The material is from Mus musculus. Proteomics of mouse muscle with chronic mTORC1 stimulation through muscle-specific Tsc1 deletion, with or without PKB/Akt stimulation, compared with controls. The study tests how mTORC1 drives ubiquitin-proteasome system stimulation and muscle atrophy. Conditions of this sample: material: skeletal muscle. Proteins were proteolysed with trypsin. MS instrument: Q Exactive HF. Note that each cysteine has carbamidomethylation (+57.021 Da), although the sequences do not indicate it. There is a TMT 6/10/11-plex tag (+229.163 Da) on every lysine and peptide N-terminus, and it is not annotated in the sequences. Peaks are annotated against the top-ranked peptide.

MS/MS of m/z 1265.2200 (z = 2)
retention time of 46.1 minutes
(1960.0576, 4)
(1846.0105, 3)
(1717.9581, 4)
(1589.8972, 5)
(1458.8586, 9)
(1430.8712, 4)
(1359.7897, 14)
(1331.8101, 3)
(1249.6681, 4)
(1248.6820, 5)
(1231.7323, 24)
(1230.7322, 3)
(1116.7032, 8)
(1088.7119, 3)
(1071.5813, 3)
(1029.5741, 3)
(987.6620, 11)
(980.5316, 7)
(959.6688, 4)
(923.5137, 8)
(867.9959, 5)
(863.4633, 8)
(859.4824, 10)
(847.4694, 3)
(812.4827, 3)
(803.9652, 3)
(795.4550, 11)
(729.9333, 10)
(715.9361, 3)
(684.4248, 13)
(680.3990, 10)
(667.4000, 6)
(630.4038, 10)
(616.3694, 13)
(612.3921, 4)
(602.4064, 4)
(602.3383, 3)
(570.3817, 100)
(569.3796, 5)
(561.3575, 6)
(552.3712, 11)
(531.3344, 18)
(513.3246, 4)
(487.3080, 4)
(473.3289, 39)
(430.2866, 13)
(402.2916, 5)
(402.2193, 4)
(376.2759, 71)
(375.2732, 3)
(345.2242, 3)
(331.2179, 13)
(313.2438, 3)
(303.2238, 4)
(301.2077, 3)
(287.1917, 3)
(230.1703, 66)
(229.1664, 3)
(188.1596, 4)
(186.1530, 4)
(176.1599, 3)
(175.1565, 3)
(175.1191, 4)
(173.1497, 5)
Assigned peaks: 376.2759 [y1 +K], 473.3289 [y2 +P], 570.3817 [y3 +P], 684.4248 [y4 +N], 812.4827 [y5 +Q], 1071.5813 [y7 +MQ], 331.2179 [b1 +T], 430.2866 [b2 +V], 531.3344 [b3 +T], 630.4038 [b4 +V], 987.6620 [b5 +K], 1116.7032 [b6 +E], 1231.7323 [b7 +D], 1359.7897 [b8 +Q], 680.3990 [b8++], 1458.8586 [b9 +V], 729.9333 [b9++], 1589.8972 [b10 +M], 795.4550 [b10++], 1717.9581 [b11 +Q], 859.4824 [b11++], 1846.0105 [b12 +Q], 923.5137 [b12++], 1960.0576 [b13 +N], 980.5316 [b13++], 552.3712 [y3-H2O], 667.4000 [y4-NH3], 513.3246 [b3-H2O], 612.3921 [b4-H2O], 303.2238 [a1], 402.2916 [a2], 602.4064 [a4], 959.6688 [a5], 1088.7119 [a6], 1430.8712 [a9], 487.3080 [internal-KE], 602.3383 [internal-KED], 230.1703 [cleaved tag]
First choice: TVTVKEDQVMQQNPPK
Confidence: 0.99
PTMs: only the fixed ones
Chemical formula: C102[13C]12H192N25[15N]3O33S
Calculated mass: 2528.4241 Da
Precursor mass error: +0.5 ppm
Bond coverage: 15 of 15
Protein: Myosin-7 (Myh7, Q91Z83)
Position in protein: 68-83
Observed mass: 2528.425 Da